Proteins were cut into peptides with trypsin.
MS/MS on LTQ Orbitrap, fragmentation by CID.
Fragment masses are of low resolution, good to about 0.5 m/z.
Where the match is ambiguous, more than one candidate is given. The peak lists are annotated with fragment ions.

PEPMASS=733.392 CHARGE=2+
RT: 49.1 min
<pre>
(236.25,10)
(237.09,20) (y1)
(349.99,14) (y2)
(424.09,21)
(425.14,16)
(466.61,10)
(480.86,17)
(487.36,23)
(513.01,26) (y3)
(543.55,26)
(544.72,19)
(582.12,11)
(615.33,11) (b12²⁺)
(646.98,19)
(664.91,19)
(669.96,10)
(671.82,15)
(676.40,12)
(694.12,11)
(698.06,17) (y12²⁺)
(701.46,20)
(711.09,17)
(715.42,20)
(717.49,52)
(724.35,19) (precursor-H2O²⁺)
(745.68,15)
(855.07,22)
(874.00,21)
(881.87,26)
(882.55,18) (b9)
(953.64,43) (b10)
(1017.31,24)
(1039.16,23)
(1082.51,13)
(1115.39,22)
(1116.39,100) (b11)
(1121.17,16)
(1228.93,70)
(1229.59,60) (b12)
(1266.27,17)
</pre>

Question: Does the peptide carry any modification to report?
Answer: Yes, list dioxidation on W13.

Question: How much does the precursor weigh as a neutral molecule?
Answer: 1464.769 Da, which is the difference m/z − 1.00728 multiplied by 2.

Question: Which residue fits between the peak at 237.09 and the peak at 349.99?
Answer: gap=112.90; residue=leucine or isoleucine (L/I); residue mass=113.08

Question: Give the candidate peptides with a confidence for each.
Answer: {"AKNIGGEVLAYIW(diox)": 0.90}

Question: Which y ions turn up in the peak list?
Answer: y1, y2, y3 and y12.

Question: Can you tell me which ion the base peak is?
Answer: You are looking at b11 at m/z 1116.39, which corresponds to the first 11 residues (AKNIGGEVLAY), charge 1+.

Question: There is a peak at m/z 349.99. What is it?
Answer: At m/z 349.99 the ion is y2, which denotes the last 2 residues (IW), charge 1+.